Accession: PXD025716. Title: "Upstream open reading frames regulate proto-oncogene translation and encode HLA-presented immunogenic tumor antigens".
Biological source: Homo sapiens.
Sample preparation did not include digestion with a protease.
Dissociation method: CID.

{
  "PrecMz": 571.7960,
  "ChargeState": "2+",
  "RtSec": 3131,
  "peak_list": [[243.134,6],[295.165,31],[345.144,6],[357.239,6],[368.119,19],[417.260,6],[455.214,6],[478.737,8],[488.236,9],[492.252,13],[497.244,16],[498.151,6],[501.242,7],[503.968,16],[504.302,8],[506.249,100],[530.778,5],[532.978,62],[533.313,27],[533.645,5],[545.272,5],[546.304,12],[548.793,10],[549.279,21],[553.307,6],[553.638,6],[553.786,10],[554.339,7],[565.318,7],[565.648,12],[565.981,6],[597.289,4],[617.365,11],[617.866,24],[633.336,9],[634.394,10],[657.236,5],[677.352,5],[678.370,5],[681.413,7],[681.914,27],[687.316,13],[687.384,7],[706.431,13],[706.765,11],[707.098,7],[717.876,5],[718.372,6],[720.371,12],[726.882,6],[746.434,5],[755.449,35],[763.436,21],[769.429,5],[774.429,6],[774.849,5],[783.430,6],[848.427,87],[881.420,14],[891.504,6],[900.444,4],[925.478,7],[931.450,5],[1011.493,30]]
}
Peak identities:
295.165 → y2
417.260 → b3
497.244 → b8-H2O 2+
506.249 → b8 2+
546.304 → b4
597.289 → y5
633.336 → b5
720.371 → b6
848.427 → b7
1011.493 → b8
ID: RLFESSQYL [0.99]
Modified residues: none
Calculated mass: 1141.5768 Da
Precursor error: +0.6 ppm
Precursor neutral mass: 1141.577 Da